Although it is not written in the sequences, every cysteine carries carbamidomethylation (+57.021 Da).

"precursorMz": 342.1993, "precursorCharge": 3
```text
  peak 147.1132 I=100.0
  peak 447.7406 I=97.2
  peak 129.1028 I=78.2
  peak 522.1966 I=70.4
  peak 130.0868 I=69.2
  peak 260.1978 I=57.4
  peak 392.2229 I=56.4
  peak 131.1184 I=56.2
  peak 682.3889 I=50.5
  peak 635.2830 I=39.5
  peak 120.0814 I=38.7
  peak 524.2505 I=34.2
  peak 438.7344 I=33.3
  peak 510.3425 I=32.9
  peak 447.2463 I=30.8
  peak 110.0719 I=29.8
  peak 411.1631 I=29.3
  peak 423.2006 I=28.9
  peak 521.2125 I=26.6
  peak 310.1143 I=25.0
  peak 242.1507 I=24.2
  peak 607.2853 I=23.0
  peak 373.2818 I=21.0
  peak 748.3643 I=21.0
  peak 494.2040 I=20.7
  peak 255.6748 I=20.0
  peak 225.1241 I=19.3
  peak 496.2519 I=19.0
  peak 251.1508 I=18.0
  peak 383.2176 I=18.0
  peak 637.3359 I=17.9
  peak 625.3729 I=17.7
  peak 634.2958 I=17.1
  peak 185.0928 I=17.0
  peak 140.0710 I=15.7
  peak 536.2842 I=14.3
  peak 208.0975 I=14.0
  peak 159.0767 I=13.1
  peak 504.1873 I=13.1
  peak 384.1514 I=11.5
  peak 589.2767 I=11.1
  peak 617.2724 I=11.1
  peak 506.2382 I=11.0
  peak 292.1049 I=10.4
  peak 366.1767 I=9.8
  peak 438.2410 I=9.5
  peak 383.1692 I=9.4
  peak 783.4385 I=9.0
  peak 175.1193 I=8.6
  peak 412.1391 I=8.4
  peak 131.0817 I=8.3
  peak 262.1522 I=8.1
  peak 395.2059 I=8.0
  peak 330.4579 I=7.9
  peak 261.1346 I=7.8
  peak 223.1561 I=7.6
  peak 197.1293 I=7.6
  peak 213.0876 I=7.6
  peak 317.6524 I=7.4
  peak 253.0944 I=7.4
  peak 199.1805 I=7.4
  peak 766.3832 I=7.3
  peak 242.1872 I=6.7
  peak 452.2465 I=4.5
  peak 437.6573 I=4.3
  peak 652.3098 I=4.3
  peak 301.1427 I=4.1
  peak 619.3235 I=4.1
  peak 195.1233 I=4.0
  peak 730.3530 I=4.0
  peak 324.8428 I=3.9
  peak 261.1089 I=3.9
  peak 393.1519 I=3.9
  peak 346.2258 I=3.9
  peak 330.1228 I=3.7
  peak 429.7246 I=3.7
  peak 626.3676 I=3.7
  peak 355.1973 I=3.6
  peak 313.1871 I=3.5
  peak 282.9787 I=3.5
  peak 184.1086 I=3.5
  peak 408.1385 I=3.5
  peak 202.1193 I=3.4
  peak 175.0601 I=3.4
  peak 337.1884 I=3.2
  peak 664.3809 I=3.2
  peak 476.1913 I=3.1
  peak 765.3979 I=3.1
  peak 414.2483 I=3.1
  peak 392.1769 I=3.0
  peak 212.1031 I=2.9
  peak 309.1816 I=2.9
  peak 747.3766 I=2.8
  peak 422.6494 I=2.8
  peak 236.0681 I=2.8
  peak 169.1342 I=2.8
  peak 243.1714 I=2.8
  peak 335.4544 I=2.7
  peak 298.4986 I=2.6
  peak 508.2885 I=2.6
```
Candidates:
1) LQTGDHILK, firm, 99%
Chemical formula: C45H77N13O14
Calculated mass: 1023.5713 Da
Precursor error: +4.7 ppm
Source protein: InaD-like protein (PATJ, Q8NI35)
Residues: 287-295
Precursor neutral mass: 1023.576 Da
Order not shown by the fragments: L1-Q2
Matched peaks: y1 = 147.1132; y2 = 260.1978; y3 = 373.2818; y4 = 510.3425; y4++ = 255.6748; y5 = 625.3729; y5++ = 313.1871; y6 = 682.3889; y7 = 783.4385; y7++ = 392.2229; b2 = 242.1507; b6 = 652.3098; b7 = 765.3979; y1-H2O = 129.1028; y1-NH3 = 130.0868; y2-H2O = 242.1872; y2-NH3 = 243.1714; y6-H2O = 664.3809; y7-H2O++ = 383.2176; y8-H2O++ = 447.2463; y8-NH3++ = 447.7406; b2-NH3 = 225.1241; b6-H2O = 634.2958; b6-NH3 = 635.2830; b6-H2O++ = 317.6524; b7-H2O = 747.3766; b7-NH3 = 748.3643; internal-TG-CO = 131.0817; internal-TG = 159.0767; internal-HI-CO = 223.1561; internal-HI = 251.1508; internal-DH = 253.0944; internal-GDH = 310.1143; internal-DHI = 366.1767; internal-TGDH = 411.1631; internal-GDHI = 423.2006; immonium H = 110.0719

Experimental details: Species of origin: Homo sapiens. The peptides result from digestion with trypsin. MS/MS fragmentation: HCD.